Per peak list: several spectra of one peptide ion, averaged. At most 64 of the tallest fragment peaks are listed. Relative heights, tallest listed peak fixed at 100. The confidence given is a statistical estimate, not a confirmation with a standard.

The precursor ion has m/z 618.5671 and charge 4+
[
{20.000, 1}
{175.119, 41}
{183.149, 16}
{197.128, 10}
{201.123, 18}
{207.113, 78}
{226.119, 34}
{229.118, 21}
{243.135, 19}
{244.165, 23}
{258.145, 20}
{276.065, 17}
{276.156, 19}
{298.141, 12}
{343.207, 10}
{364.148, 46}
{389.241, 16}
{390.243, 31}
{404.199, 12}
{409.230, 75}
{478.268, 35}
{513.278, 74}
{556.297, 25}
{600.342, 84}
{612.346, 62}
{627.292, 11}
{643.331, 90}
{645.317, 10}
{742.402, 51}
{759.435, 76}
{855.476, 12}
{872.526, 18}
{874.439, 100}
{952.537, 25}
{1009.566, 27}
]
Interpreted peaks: 175.12 [y1] | 409.23 [y3] | 556.30 [y4] | 643.33 [y5] | 742.40 [y6] | 855.48 [y7] | 952.54 [y8] | 1009.57 [y9] | 513.28 [b5] | 612.35 [b6] | 874.44 [b8] | 226.12 [PQ internal] | 364.15 [TN(deam)F internal]
Putative IDs: {"IRAGDVFDPQTN(deam)FGPLVSFPHR": "99%"}
Molecular formula: C113H167N31O32
Bond coverage: 11 of 21
Order not shown by the fragments: I1-D5, F7-D8, P9-F13, P20-H21

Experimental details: Species of origin: Escherichia coli. The fragmentation method was HCD.